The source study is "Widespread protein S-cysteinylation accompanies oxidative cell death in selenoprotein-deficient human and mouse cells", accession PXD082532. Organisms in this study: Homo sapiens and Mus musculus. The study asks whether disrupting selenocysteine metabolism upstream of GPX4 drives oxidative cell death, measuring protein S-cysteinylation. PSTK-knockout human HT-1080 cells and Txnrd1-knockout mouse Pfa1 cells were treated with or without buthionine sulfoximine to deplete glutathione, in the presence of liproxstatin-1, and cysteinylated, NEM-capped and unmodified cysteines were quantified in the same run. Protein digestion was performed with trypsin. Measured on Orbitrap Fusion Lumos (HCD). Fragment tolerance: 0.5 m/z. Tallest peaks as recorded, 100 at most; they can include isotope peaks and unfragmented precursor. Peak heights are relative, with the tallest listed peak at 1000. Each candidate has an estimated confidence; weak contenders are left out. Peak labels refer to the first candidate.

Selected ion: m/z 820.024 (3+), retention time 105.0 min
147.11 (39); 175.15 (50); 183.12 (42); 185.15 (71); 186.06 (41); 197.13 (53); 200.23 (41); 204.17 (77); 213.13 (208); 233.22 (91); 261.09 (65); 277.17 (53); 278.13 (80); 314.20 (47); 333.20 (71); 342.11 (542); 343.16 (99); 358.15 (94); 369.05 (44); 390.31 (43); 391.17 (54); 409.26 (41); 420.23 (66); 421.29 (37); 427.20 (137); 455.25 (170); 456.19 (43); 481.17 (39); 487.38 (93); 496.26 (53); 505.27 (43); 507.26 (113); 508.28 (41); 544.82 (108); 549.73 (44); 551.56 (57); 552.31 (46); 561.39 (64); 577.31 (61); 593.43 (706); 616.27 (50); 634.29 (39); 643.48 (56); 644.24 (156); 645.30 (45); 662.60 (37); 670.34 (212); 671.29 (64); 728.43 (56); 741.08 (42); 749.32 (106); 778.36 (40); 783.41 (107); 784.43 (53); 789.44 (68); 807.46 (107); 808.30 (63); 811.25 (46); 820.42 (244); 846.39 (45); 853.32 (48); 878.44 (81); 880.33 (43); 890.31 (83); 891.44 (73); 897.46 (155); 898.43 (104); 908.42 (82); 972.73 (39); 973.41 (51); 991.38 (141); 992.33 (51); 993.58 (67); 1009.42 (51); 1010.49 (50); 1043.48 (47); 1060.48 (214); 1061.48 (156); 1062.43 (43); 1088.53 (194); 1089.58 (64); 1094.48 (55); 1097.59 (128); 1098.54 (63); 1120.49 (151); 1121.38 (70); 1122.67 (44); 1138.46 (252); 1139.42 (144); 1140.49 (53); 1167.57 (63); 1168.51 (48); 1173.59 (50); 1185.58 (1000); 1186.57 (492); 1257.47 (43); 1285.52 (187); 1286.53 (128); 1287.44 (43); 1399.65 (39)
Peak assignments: 147.11 [y1], 204.17 [y2], 333.20 [y3], 420.23 [y4], 481.17 [b3], 507.26 [y5], 508.28 [y5 M+1], 616.27 [a4], 644.24 [b4], 645.30 [b4 M+1], 670.34 [y6], 671.29 [y6 M+1], 783.41 [y7], 784.43 [y7 M+1], 890.31 [b6-H2O], 897.46 [y8], 898.43 [y8 M+1], 908.42 [b6 or y15++], 991.38 [b7-H2O], 992.33 [b7-H2O M+1], 1009.42 [b7], 1043.48 [y9-NH3], 1060.48 [y9], 1061.48 [y9 M+1], 1120.49 [b8-H2O], 1121.38 [b8-H2O M+1], 1138.46 [b8], 1139.42 [b8 M+1], 1173.59 [y10], 1285.52 [b9], 1286.53 [b9 M+1]
Candidate: C(+125.05)HDYYTTEFLYNLYSSEGK
Estimated confidence: 99%
Backbone bonds with an ion: 14 of 18; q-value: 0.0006; Source protein: ATP-dependent 6-phosphofructokinase, liver type (PFKL, P17858); Location: 630-648; Species: Homo sapiens; Observed mass: 2457.050 Da